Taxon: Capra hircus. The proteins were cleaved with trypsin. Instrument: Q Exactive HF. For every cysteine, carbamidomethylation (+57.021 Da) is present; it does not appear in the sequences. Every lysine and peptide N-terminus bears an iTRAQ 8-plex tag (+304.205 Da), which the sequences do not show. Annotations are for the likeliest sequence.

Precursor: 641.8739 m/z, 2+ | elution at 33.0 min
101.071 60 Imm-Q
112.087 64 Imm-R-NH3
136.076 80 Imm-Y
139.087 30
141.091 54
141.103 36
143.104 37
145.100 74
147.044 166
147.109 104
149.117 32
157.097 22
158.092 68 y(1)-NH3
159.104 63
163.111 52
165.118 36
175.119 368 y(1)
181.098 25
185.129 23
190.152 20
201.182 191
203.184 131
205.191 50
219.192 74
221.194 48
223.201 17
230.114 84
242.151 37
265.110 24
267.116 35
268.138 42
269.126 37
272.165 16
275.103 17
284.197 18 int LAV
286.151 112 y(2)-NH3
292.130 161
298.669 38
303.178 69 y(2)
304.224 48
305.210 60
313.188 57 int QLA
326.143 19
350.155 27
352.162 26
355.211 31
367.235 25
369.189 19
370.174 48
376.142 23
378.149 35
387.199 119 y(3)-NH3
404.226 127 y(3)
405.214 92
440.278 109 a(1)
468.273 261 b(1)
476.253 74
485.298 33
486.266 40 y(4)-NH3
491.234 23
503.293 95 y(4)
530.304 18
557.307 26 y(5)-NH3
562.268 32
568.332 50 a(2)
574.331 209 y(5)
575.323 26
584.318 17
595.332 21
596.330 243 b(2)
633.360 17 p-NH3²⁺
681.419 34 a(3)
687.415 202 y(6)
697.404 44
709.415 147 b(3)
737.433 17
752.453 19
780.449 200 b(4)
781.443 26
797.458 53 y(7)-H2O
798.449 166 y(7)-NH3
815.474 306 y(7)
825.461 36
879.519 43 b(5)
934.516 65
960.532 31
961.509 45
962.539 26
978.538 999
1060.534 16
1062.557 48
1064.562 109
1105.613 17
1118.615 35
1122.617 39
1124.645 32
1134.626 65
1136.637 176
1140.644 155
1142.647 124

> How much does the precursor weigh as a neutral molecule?
1281.733 Da, i.e. (m/z − 1.00728) × 2.

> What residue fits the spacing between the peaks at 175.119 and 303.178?
Peak-to-peak difference 128.059; matches glutamine (Q), residue mass 128.059.

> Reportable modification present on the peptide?
The answer is no.

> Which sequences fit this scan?
YQLAVTQR
ID confidence: 0.99

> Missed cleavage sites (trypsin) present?
None were missed.

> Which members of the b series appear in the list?
b1, b2, b3, b4 and b5.

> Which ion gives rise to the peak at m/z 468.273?
m/z 468.273 is due to b(1), that is, the first residue (Y), charge 1+.

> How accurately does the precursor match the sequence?
-1.2 ppm, based on a calculated m/z of 641.8747.